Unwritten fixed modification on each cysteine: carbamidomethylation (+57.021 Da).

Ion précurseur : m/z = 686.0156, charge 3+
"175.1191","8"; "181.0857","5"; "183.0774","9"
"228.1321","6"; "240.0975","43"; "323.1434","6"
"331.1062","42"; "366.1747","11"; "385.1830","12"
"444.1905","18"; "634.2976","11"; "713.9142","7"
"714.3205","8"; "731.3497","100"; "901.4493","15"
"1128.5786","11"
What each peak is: 175.1191 y1; 634.2976 y5; 731.3497 y6; 366.1747 y6^2; 901.4493 y7; 1128.5786 y9; 331.1062 b3; 444.1905 b4; 714.3205 y6-NH3; 228.1321 NL internal
Peptide: [+42.0106]-ACGLVASNLNLK[+42.0106]PGECLR
Reliability: 0.90
Molecular formula: C86H146N26O28S2
Error: +0.4 ppm
Cleavages seen: 7 of 17
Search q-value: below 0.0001
Protein: Galectin-1 (LGALS1, P09382)
Residues: 2-19
Protein's organism: Homo sapiens
Measured neutral mass: 2055.025 Da

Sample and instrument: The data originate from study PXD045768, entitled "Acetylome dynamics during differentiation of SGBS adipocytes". Sample origin: Homo sapiens. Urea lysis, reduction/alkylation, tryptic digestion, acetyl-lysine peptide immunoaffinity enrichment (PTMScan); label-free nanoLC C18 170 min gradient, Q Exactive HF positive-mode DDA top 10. Digestion enzyme: trypsin. MS/MS acquired on Q Exactive HF.